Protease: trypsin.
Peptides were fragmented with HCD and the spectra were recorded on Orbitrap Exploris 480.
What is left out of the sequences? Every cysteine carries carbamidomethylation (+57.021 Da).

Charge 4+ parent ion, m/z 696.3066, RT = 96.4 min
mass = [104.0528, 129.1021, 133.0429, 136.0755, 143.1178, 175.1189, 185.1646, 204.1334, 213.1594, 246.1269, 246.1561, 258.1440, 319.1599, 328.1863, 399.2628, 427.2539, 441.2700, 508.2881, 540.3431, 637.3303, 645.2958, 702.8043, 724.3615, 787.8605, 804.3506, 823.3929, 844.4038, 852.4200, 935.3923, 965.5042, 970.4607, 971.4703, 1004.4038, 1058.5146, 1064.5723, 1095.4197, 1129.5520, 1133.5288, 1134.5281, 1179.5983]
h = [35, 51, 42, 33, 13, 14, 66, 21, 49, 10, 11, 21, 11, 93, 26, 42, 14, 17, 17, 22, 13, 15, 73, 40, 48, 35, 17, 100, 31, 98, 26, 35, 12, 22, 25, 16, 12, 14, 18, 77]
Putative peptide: AGYKPGDDMCLGLDCASTEFFKDGK
Confidence: 90%
Alternative assignments: -
Modified residues: only the fixed ones | Theoretical neutral mass: 2781.2084 Da | Error: -4.0 ppm | Explained intensity: 46% | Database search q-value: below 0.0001 | Neutral mass: 2781.197 Da
Peak identities: y7-H2O+ 852.42, y6-NH3+ 724.36, y1-H2O+ 129.10, b8+ 804.35, immonium C(cam) 133.04, y14++ 787.86, y8+ 971.47, immonium M 104.05, immonium Y 136.08, b9+ 935.39, y9+ 1058.51, y2+ 204.13, y15++ 844.40, b10+ 1095.42, y12++ 702.80, y11++ 645.30, y10+ 1129.55, y3+ 319.16
Probable second peptide in the scan: VLDVLQSEGYIR/2 at m/z 696.38, with y1+ 175.12, b2+ 213.16, b3+ 328.19, b4+ 427.25, y4+ 508.29, y5+ 637.33, y8+ 965.50, y9+ 1064.57, y10+ 1179.60